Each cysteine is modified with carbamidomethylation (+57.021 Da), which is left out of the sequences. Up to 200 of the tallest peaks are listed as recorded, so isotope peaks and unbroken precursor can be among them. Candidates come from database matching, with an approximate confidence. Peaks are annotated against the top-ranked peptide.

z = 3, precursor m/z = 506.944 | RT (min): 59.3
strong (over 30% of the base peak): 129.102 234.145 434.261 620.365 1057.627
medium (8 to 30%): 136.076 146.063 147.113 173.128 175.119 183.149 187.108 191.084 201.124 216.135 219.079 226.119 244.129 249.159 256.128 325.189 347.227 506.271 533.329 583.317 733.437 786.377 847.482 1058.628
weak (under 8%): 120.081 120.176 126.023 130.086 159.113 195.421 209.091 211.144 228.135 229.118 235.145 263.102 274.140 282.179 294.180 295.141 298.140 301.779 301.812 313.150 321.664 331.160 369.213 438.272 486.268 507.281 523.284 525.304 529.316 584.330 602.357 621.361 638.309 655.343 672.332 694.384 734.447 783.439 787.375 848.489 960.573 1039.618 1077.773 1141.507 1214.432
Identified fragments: 129.102 = y_1-H2O, 130.086 = y_1-NH3, 147.113 = y_1, 159.113 = SV-CO internal, 173.128 = LS-CO internal, 183.149 = PL-CO internal, 187.108 = SV internal, 191.084 = a_2, 201.124 = LS internal, 211.144 = PL internal, 216.135 = y_2-H2O, 219.079 = b_2, 228.135 = LN internal, 234.145 = y_2, 244.129 = DK internal, 256.128 = SVS-H2O internal, 274.140 = SVS internal, 313.150 = SDK-H2O internal, 325.189 = PLN internal, 331.160 = SDK internal, 347.227 = y_3, 434.261 = y_4, 438.272 = PLNL internal, 525.304 = PLNLS internal, 529.316 = y_10++, 533.329 = y_5, 602.357 = y_6-H2O, 620.365 = y_6, 672.332 = b_6, 694.384 = y_13++, 733.437 = y_7, 734.447 = y_7 isotope, 786.377 = b_7, 787.375 = b_7 isotope, 847.482 = y_8, 848.489 = y_8 isotope, 960.573 = y_9, 1039.618 = y_10-H2O, 1057.627 = y_10, 1058.628 = y_10 isotope
Ranked matches:
1) MSDKPLNLSVSLSK - 99%
PTMs: none | Formula: C65H115N17O22S | Matched intensity: 72% | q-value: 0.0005 | From protein: S-arrestin (Sag, P20443) | Protein positions: 199-212 | Taxon: Mus musculus | Observed mass: 1517.810 Da

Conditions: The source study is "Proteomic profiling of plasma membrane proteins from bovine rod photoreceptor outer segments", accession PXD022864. Species in the dataset: Bos taurus and Mus musculus. Sample details: material: retina serial section; section number: 2. Peptides were generated by digestion with trypsin. Setup: Q Exactive HF, HCD.